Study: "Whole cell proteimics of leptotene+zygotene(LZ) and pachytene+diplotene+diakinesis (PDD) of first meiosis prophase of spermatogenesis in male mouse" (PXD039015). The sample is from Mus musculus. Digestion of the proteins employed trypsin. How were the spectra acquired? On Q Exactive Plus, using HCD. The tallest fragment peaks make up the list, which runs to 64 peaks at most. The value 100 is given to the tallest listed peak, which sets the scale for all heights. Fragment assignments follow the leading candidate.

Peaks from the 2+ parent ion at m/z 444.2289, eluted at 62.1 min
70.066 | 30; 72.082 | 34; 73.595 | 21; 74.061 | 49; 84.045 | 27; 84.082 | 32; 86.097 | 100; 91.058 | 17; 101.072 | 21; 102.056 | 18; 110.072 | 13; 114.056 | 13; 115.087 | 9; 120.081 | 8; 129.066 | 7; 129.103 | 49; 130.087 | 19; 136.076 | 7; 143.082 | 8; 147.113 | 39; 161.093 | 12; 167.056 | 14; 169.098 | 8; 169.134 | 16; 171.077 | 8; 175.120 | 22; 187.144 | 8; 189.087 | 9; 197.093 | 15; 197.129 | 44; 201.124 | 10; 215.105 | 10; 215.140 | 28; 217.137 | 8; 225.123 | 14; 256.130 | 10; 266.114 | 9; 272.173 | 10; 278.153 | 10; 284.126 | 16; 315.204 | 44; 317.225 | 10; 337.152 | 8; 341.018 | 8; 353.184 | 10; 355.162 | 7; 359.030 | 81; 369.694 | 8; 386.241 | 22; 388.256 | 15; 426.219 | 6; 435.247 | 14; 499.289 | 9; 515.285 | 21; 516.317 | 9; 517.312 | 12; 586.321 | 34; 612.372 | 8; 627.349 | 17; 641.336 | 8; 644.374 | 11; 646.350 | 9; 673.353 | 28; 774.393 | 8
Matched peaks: 74.061 is imm(T), 129.103 is y1-H2O, 315.204 is y3, 147.113 is y1, 586.321 is y6, 84.082 is imm(K-NH3), 70.066 is imm(P), 673.353 is y7, 84.045 is imm(E-H2O), 386.241 is y4, 515.285 is y5, 130.087 is y1-NH3, 102.056 is imm(E), 284.126 is b3-H2O, 197.093 is b2-H2O, 114.056 is b1, 201.124 is y2-NH3, 215.105 is b2, 355.162 is b4-H2O
ID: (ac)-ATSAEAPAK
P(correct): 99%
Precursor mass error: +4.1 ppm
Explained intensity: 40%
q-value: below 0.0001
From protein: KRR1 small subunit processome component homolog (Krr1, Q8BGA5)
Measured neutral mass: 886.443 Da
Residues whose order the peaks leave open: P7-A8